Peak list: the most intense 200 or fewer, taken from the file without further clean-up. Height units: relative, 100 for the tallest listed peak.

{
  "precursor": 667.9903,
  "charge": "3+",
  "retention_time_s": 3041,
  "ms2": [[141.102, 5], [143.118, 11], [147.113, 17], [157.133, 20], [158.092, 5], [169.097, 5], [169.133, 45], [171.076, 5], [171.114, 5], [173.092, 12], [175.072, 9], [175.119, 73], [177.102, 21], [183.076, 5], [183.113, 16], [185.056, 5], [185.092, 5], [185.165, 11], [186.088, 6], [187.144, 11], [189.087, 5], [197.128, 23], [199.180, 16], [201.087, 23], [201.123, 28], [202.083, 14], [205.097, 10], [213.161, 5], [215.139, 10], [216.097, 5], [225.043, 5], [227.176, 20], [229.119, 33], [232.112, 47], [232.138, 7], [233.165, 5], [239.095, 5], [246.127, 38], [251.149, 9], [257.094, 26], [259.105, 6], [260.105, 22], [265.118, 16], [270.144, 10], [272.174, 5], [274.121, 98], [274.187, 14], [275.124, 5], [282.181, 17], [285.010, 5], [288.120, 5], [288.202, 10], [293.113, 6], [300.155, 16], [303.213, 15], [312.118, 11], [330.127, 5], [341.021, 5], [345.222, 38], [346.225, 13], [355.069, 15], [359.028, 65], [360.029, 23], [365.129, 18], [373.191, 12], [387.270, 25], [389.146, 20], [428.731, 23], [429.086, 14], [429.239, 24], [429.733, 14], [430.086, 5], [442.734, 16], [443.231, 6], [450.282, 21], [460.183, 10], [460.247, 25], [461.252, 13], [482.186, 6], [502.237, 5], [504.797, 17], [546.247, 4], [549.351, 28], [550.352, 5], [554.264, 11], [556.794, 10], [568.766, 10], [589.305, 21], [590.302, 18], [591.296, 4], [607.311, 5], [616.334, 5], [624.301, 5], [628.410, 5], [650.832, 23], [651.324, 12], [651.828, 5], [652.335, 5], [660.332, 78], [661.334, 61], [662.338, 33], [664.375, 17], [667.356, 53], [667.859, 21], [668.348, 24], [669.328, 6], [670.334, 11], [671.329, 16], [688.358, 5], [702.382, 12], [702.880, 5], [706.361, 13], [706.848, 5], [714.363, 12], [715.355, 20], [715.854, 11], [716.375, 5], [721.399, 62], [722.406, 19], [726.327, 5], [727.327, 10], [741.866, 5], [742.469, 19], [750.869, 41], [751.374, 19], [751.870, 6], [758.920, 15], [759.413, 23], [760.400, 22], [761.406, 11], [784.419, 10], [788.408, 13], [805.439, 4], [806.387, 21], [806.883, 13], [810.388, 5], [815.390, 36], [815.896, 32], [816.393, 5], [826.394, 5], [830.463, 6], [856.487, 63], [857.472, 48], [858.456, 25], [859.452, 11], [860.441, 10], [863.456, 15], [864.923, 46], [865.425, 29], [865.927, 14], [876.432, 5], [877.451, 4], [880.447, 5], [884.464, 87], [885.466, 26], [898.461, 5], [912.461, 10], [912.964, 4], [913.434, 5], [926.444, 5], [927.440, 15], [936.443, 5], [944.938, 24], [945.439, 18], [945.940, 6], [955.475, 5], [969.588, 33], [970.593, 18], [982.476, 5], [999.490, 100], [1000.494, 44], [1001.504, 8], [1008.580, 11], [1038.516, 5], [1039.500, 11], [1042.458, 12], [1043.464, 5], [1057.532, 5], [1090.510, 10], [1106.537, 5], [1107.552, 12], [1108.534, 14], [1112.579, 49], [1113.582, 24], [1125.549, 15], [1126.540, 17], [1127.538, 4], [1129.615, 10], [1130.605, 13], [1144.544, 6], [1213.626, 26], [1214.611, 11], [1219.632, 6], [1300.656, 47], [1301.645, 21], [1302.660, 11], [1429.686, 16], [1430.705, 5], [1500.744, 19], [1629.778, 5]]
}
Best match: IC(+57.02)VEAESTLDYGDVFKR
Confidence: 99%
Other possibilities: none found
Modified residues: carbamidomethylation on C2
Formula: C87H136N22O30S
Residues whose order the peaks leave open: none
Fragment ions:
y1-17: 158.092
y1: 175.119
a2: 246.127
b2: 274.121
b2 M+1: 275.124
int AES: 288.120
int VEA: 300.155
y2: 303.213
int EAE-18: 312.118
int EAE: 330.127
b3: 373.191
int C(+57.02)VE: 389.146
y7(2+): 442.734
y7(2+) M+1: 443.231
y3: 450.282
int C(+57.02)VEA: 460.183
b4: 502.237
y4: 549.351
y4 M+1: 550.352
y9(2+): 556.794
y10(2+): 607.311
y11(2+): 650.832
y5: 664.375
y12-17(2+): 706.848
y12(2+): 715.355
y12(2+) M+1: 715.854
y6: 721.399
y6 M+1: 722.406
y13-18(2+): 741.866
y13(2+): 750.869
y13(2+) M+1: 751.374
y13(2+) M+2: 751.870
y14-18(2+): 806.387
y14-18(2+) M+1: 806.883
y14(2+): 815.390
y14(2+) M+1: 815.896
y14(2+) M+2: 816.393
y15(2+): 864.923
y15(2+) M+1: 865.425
y15(2+) M+2: 865.927
y7: 884.464
y7 M+1: 885.466
y16(2+): 944.938
y16(2+) M+1: 945.439
y16(2+) M+2: 945.940
y8-17: 982.476
y8: 999.490
y8 M+1: 1000.494
y8 M+2: 1001.504
y9: 1112.579
y9 M+1: 1113.582
y10: 1213.626
y11: 1300.656
y12: 1429.686
y13: 1500.744
y14: 1629.778

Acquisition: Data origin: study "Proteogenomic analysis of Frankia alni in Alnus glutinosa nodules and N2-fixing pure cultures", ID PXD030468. Proteogenomic comparison of the nitrogen-fixing actinobacterium Frankia alni in symbiosis (Alnus glutinosa root nodules, 21 days after inoculation) with nitrogen-replete pure cultures grown on propionate and ammonium. Proteins were quantified by spectral counting to find those more or less abundant in nodules. Recorded for this sample: organism: Frankia alni; strain: ACN14a. Proteolysis: trypsin. The instrument in this experiment was Q Exactive HF.